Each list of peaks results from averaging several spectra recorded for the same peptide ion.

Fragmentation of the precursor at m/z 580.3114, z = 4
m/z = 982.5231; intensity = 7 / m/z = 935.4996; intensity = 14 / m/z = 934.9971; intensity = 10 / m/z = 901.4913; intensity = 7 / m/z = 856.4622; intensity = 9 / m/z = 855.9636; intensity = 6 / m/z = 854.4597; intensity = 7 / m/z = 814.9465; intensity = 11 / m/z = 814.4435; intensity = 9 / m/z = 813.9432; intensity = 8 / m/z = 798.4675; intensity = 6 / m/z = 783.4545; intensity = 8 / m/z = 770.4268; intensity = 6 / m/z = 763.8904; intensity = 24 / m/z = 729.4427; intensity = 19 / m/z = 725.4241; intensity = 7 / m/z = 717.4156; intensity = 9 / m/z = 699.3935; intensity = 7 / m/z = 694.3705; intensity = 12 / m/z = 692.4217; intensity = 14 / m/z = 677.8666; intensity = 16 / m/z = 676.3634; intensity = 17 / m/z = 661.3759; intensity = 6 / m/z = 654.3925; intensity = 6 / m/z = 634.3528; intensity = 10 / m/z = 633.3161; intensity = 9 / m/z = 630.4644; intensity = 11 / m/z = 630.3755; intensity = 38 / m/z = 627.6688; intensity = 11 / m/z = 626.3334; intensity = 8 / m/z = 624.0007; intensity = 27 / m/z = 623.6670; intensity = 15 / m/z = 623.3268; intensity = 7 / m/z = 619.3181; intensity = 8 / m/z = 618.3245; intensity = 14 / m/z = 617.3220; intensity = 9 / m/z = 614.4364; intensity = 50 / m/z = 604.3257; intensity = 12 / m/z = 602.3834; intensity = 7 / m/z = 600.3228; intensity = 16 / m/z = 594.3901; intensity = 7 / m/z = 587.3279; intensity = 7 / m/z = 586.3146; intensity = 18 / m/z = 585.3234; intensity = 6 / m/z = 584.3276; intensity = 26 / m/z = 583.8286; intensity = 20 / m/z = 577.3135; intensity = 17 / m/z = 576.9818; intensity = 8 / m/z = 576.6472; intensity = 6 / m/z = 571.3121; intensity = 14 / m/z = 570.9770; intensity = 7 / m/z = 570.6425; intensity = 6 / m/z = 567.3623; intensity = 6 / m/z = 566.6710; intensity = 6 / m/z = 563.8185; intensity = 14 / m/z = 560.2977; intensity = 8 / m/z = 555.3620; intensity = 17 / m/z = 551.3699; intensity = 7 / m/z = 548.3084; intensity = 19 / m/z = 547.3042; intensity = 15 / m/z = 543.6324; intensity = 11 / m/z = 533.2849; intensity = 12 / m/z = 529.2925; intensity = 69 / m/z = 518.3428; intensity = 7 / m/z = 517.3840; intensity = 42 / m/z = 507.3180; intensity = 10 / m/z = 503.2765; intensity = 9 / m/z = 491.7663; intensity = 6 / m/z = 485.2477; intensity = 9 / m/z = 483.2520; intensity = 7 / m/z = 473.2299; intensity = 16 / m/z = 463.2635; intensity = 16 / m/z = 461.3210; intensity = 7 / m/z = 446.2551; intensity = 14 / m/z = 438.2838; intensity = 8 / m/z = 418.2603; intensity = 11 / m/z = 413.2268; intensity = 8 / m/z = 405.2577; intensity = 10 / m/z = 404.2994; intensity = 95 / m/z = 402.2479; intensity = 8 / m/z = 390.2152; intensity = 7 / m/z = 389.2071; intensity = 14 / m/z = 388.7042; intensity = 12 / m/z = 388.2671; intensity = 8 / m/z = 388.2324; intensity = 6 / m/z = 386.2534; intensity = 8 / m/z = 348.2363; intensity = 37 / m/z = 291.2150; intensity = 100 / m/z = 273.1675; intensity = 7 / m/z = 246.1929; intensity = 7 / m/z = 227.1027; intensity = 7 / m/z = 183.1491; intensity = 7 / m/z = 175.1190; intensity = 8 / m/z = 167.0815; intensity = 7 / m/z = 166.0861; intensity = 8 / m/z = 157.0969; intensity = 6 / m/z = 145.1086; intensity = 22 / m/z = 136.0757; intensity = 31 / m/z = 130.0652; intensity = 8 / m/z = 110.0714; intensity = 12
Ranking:
1) [+144.1021]-MAVTFVGNSTAIQEMFK[+144.1021]R: 0.99
Modifications: an iTRAQ 4-plex tag on the N-terminus and an iTRAQ 4-plex tag on K17
Bond coverage: 12 of 17
Order taken from the database: M1-V3, V6-N8, F16-K17
Fragment assignments: 175.1190 -> y1 | 594.3901 -> y3 | 725.4241 -> y4 | 854.4597 -> y5 | 982.5231 -> y6 | 491.7663 -> y6^2 | 548.3084 -> y7^2 | 583.8286 -> y8^2 | 634.3528 -> y9^2 | 677.8666 -> y10^2 | 446.2551 -> b3 | 547.3042 -> b4 | 694.3705 -> b5 | 483.2520 -> y6-NH3^2 | 529.2925 -> b4-H2O | 676.3634 -> b5-H2O | 418.2603 -> a3 | 145.1086 -> tag ion | 584.3276 -> y8^2 M+1

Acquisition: organism=Plasmodium falciparum. Peptide fragmentation: HCD.